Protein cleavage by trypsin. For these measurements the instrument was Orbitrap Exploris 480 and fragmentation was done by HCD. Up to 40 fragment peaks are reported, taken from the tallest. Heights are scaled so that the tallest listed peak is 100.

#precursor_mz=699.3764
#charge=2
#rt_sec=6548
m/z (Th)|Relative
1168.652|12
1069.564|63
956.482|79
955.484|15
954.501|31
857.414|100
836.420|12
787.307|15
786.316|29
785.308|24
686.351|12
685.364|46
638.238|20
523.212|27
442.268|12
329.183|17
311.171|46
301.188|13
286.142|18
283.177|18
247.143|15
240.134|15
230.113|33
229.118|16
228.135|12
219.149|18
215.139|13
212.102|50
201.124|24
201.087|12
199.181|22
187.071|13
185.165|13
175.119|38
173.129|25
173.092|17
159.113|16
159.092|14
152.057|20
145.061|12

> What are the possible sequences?
* AASVLVGDFLYSR (99%)

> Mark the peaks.
  857.41 y7
  956.48 y8
  1069.56 y9
  212.10 b3-H2O
  685.36 y5
  311.17 b4-H2O
  175.12 y1
  230.11 b3
  329.18 b4
  301.19 a4
  442.27 b5
  1168.65 y10

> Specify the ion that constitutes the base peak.
Ion: y7. m/z: 857.414. Corresponds to the last 7 residues (GDFLYSR), charge 1+.

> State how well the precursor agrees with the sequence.
m/z calculated: 699.3748. Resulting error: +2.3 ppm.

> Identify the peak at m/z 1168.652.
At m/z 1168.652 the ion is y10, which denotes the last 10 residues (VLVGDFLYSR), charge 1+.